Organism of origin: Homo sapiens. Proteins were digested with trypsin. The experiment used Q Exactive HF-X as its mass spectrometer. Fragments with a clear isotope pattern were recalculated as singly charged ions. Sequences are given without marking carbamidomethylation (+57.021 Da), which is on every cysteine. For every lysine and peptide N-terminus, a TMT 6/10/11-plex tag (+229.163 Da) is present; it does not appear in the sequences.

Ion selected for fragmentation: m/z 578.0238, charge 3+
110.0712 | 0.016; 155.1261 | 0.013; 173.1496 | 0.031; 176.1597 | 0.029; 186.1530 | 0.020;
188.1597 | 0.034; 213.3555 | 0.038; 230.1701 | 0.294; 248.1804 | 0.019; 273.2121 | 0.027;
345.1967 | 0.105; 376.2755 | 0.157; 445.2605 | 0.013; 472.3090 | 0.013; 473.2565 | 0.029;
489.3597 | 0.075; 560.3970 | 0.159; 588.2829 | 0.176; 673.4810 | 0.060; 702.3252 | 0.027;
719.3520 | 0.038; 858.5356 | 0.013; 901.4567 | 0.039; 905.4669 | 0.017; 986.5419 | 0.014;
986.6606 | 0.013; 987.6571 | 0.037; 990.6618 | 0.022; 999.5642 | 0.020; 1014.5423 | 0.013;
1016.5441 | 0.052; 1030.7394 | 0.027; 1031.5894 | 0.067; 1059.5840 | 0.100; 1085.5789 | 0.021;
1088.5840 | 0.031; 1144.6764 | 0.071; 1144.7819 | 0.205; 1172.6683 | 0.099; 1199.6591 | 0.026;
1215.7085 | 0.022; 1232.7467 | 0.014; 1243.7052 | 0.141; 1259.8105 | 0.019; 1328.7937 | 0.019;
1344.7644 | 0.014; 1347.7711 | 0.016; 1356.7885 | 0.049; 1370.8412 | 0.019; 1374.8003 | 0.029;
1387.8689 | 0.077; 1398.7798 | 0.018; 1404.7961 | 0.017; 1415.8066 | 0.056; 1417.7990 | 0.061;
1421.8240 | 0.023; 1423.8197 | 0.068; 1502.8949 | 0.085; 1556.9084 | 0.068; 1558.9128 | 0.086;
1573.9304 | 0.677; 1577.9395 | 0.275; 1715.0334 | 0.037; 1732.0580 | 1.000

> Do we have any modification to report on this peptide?
No modification to report.

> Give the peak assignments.
y1 +K (376.2755) | y2 +I (489.3597) | y3 +A (560.3970) | y4 +I (673.4810) | y5 +K (1030.7394) | y6 +N (1144.7819) | y7 +D (1259.8105) | y8 +Q (1387.8689) | b1 +D (345.1967) | b2 +Q (473.2565) | b3 +D (588.2829) | b4 +N (702.3252) | b5 +K (1059.5840) | b6 +I (1172.6683) | b7 +A (1243.7052) | b8 +I (1356.7885) | y8-NH3 (1370.8412) | a2 (445.2605) | a5 (1031.5894) | a6 (1144.6764) | a7 (1215.7085) | a8 (1328.7937) | precursor (1732.0580) | cleaved tag (230.1701)

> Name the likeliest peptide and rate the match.
DQDNKIAIK (99%)

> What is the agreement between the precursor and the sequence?
We calculate m/z 578.0239, so the error is -0.2 ppm.